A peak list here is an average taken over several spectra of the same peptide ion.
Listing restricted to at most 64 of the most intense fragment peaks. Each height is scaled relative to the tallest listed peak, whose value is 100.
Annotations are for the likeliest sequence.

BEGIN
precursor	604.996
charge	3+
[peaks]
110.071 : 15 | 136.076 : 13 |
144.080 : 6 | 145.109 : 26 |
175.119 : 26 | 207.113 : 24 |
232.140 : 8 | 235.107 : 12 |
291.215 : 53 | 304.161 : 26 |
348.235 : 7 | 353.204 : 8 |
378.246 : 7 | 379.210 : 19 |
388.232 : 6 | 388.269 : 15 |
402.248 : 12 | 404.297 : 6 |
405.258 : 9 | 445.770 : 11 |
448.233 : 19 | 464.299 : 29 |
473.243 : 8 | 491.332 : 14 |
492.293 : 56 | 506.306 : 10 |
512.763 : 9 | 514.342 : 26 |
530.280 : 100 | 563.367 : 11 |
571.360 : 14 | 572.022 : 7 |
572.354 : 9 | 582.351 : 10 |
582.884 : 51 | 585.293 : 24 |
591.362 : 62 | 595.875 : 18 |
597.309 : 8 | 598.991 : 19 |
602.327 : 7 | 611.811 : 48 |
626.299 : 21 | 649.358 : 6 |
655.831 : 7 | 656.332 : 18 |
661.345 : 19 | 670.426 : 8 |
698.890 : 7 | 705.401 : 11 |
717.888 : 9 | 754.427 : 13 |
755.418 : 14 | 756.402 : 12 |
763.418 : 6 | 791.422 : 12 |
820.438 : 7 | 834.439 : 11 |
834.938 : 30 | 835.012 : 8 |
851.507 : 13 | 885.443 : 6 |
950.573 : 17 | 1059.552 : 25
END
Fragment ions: 136.076 (imm(Y)), 145.109 (whole tag), 175.119 (y1), 232.140 (b1), 304.161 (y2), 353.204 (y4++), 379.210 (b2), 402.248 (int. EK(itraq4)), 464.299 (a3), 473.243 (y6-NH3++), 492.293 (b3), 530.280 (y7++), 563.367 (a4), 591.362 (b4), 598.991 (p-H2O+++), 611.811 (y8++), 661.345 (y9++), 705.401 (y4), 717.888 (y10++), 754.427 (b5), 755.418 (b10++), 756.402 (int. PQEK(itraq4)E), 791.422 (y11++), 834.439 (y5), 885.443 (int. PQEK(itraq4)EE), 1059.552 (y7)
Top hit: (itraq4)-SFLVYPQEK(itraq4)EER
Posterior probability: 0.99
Runners-up: none
Modified residues: an iTRAQ 4-plex tag on the N-terminus and an iTRAQ 4-plex tag on K9 | Elemental formula: C77[13C]6H129N19[15N]2O24 | Calculated mass: 1811.9661 Da | Matched intensity: 53% | Order not fixed by the main ion series: P6-Q7, K9-E10

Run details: The analysed material came from Plasmodium falciparum. Fragmentation was carried out by HCD.